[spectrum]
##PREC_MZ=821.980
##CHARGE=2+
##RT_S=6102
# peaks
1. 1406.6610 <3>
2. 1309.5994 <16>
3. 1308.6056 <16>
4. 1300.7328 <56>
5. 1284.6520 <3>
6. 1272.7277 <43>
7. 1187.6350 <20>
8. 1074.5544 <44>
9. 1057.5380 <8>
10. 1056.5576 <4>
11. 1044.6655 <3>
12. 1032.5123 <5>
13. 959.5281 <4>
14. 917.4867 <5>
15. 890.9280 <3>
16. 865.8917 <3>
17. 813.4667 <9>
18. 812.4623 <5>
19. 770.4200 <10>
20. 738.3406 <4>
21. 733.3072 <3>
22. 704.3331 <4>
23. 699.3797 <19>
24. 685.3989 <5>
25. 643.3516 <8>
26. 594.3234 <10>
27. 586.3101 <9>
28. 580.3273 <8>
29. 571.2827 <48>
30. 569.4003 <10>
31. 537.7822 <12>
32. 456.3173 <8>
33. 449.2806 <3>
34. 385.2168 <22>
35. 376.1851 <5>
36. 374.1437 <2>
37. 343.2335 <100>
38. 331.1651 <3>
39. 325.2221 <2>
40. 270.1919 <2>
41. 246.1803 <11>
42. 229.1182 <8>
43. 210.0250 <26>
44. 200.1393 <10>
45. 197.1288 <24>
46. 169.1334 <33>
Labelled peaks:
* 246.1803 = y2 +VK
* 343.2335 = y3 +P
* 456.3173 = y4 +L
* 569.4003 = y5 +L
* 270.1919 = b2 +RL
* 385.2168 = b3 +D
* 571.2827 = b5 +AD
* 699.3797 = b6 +K
* 812.4623 = b7 +I
* 959.5281 = b8 +F
* 1074.5544 = b9 +D
* 537.7822 = b9++
* 1187.6350 = b10 +L
* 594.3234 = b10++
* 1300.7328 = b11 +L
* 325.2221 = y3-H2O
* 1057.5380 = b9-NH3
* 1272.7277 = a11
* 813.4667 = p-NH3++
* 169.1334 = internal-PV-CO
* 197.1288 = internal-PV
* 229.1182 = internal-LD
* 376.1851 = internal-IFD
What it could be: {"RLDADKIFDLLPVK": 0.99}
Bonds covered: 10 of 13
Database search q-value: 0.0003
Observed mass: 1641.945 Da
Order taken from the database: R1-L2, A4-D5, V13-K14

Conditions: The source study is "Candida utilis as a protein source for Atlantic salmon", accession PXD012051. The sample was taken from Salmo salar. Sample details: material: blood plasma. The peptides result from digestion with trypsin. Which instrument? Q Exactive.